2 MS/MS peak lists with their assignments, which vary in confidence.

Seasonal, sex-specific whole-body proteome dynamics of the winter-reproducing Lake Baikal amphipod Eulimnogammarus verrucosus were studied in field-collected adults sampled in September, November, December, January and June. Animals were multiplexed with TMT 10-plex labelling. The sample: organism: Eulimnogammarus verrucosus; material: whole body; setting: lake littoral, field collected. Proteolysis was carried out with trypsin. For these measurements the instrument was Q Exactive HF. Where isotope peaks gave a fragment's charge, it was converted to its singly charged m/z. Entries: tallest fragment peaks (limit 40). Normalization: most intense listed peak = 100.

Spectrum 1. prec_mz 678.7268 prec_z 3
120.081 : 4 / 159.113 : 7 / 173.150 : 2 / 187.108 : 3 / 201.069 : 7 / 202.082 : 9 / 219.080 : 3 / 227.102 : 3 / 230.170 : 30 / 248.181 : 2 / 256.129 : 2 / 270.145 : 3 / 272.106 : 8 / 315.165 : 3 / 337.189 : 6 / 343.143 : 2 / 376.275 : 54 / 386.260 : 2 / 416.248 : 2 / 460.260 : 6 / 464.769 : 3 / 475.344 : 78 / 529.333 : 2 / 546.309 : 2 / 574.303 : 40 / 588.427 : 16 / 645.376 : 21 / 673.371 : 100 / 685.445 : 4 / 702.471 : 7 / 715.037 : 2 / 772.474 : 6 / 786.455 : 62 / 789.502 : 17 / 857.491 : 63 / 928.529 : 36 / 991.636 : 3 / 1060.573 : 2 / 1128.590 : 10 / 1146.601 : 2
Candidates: unidentified
Observed mass: 2033.159 Da

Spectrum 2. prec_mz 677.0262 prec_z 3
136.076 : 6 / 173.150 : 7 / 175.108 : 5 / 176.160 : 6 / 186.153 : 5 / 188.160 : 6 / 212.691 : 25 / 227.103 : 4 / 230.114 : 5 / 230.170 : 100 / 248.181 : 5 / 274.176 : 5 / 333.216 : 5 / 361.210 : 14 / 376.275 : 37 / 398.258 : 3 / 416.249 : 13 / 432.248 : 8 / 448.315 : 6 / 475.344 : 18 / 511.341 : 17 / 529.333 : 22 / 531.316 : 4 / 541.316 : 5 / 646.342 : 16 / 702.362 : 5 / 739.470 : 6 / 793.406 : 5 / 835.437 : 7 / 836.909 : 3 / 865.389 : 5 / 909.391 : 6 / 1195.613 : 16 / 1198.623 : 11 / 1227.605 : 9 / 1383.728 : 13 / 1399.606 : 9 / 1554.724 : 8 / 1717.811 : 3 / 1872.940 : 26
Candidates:
1) (tmt)-AENSAGHDQ(deam)VSIDVK(tmt), probability 0.45
2) (tmt)-AEN(deam)SAGHDQVSIDVK(tmt), probability 0.05
3) none of these, probability 0.50
Observed mass: 2028.057 Da
Labelled peaks (top candidate):
ion	m/z
y1	376.275
y2	475.344
b5	702.362
b13	1554.724
cleaved tag	230.170